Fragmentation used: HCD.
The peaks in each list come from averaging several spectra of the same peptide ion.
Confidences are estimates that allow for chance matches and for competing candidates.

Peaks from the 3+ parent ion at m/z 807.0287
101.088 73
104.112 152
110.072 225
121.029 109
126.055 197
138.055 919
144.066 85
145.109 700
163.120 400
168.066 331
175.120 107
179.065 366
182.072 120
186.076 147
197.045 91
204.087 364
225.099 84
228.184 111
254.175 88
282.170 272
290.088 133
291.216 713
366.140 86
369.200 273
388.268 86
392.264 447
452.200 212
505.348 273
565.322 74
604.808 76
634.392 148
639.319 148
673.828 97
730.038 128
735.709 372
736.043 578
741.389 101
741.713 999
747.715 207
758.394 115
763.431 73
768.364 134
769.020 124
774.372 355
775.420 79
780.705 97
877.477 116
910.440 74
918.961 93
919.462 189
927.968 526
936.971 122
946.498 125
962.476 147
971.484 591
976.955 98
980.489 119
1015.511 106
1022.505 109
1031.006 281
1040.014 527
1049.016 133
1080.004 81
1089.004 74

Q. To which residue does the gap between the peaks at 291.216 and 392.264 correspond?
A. They sit 101.048 apart, and that matches threonine (T) (residue mass 101.048).

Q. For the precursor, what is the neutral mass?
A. Applying (m/z − 1.00728) × 3 yields 2418.064 Da.

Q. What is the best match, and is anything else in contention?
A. [iTRAQ4plex]-HSPVQMNRNS[Phospho]S[Phospho]NEELTK[iTRAQ4plex]
Probability correct: 0.98

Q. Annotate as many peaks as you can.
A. 291.216 = y1+ | 392.264 = y2+ | 505.348 = y3+ | 634.392 = y4+ | 763.431 = y5+ | 877.477 = y6+ | 282.170 = b1+ | 369.200 = b2+ | 565.322 = b4+ | 604.808 = b9++ | 946.498 = y7-H3PO4+ | 976.955 = y15-H3PO4++ | 639.319 = b10-H3PO4++ | 254.175 = a1+ | 774.372 = p-H3PO4+++ | 110.072 = H immonium | 145.109 = whole tag

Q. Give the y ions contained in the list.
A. y1, y2, y3, y4, y5 and y6.